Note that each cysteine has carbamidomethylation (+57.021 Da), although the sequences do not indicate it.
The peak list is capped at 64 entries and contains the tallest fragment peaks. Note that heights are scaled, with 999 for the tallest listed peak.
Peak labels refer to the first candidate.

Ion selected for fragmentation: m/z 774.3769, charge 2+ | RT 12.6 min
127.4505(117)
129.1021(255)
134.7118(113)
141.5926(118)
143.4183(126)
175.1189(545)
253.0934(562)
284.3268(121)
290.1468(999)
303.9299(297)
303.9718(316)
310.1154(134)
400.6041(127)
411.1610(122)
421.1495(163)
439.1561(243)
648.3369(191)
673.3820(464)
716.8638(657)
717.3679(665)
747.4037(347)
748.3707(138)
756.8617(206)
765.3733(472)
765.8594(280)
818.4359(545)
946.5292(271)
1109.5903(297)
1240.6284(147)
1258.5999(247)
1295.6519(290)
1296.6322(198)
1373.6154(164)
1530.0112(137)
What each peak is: 175.1189 y1+; 253.0934 b2+; 290.1468 y2+; 310.1154 b3+; 411.1610 a4+; 421.1495 b4-H2O+; 439.1561 b4+; 648.3369 y11++; 716.8638 y12++; 717.3679 y12++ M+1; 747.4037 y6+; 765.3733 parent-H2O++; 765.8594 parent-NH3++; 818.4359 y7+; 946.5292 y8+; 1109.5903 y9+; 1258.5999 b11+; 1295.6519 y11+; 1373.6154 b12+
Best match: DHGEYKATLKDDR
Probability correct: 99%
Formula: C65H102N20O24; Mass error: +1.1 ppm; Intensity explained: 71%; Bonds covered: 9 of 12; From protein: Myomesin 2 (Myom2, Q14BI5); Species: Mus musculus

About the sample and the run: The sample material stems from Mus musculus. For digestion, trypsin was used. Setup: Q Exactive HF, HCD.